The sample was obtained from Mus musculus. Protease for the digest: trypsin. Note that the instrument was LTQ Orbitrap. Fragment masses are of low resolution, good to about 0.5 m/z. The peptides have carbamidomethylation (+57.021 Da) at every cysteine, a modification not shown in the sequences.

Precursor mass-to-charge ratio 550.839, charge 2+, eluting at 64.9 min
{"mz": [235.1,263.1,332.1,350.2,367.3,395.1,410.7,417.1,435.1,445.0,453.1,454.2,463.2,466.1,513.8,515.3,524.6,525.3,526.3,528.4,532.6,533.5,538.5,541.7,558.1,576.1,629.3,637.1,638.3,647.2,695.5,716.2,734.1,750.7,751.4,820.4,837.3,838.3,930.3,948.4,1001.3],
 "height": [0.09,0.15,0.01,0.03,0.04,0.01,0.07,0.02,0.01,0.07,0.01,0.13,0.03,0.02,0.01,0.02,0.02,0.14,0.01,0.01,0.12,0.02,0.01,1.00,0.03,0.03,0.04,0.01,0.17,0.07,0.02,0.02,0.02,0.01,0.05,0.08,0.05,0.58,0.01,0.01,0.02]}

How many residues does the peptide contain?
A total of 10 residues.

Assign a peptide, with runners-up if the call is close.
  VYSILASTLK[Label:13C(6)], probability 0.99

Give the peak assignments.
| m/z | ion |
|---|---|
| 235.1 | a2 |
| 263.1 | b2 |
| 367.3 | y3 |
| 410.7 | y8-H2O 2+ |
| 445.0 | b4-H2O |
| 454.2 | y4 |
| 463.2 | b4 |
| 525.3 | y5 |
| 526.3 | y5 13C |
| 541.7 | prec-H2O 2+ |
| 558.1 | b5-H2O |
| 576.1 | b5 |
| 629.3 | b6-H2O |
| 638.3 | y6 |
| 647.2 | b6 |
| 716.2 | b7-H2O |
| 751.4 | y7 |
| 820.4 | y8-H2O |
| 838.3 | y8 |

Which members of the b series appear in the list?
b2, b4, b5 and b6.

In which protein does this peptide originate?
WD repeat-containing protein 1 (Wdr1, O88342), residues 471 to 480.

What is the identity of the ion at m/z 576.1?
Identity of m/z 576.1: b5 - the first 5 residues (VYSIL), charge 1+.

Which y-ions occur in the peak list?
y3, y4, y5, y6, y7 and y8.